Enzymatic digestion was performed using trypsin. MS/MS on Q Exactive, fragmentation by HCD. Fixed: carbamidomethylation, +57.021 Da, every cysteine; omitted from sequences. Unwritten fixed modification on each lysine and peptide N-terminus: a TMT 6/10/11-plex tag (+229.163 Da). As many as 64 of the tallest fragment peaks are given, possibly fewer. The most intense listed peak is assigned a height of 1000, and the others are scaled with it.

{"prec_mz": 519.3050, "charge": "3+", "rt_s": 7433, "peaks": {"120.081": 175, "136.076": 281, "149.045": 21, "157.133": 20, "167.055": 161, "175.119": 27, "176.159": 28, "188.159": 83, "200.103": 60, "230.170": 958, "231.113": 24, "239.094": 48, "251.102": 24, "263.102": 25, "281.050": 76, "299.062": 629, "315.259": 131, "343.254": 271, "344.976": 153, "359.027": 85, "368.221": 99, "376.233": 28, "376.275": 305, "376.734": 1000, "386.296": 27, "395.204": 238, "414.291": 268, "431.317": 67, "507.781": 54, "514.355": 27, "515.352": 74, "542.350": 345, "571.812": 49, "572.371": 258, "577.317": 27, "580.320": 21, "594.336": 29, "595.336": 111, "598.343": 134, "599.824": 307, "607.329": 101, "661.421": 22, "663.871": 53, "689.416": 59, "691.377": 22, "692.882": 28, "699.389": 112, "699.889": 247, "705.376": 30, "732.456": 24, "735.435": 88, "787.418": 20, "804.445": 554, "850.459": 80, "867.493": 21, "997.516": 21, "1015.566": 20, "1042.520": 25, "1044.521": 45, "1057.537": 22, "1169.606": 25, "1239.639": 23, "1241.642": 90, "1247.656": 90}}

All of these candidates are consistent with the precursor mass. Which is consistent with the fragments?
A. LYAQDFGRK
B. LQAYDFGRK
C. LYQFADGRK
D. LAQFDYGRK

Selected: D, LAQFDYGRK. b and y ions with a match: 3 for A, 5 for B, 3 for C and 11 for D.

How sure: 0.99
What each peak is:
  120.08 imm(F)
  136.08 imm(Y)
  200.10 internal-AQ
  230.17 cleaved tag
  263.10 internal-FD
  315.26 a1
  343.25 b1
  368.22 y4-NH3^2+
  376.28 y1
  376.73 y4^2+
  386.30 a2
  414.29 b2
  507.78 y6^2+
  514.36 a3
  515.35 y2-NH3
  542.35 b3
  571.81 y7^2+
  572.37 y3-NH3
  607.33 y8^2+
  661.42 a4
  689.42 b4
  735.44 y4-NH3
  787.42 b5-NH3
  804.45 b5
  850.46 y5-NH3
  867.49 y5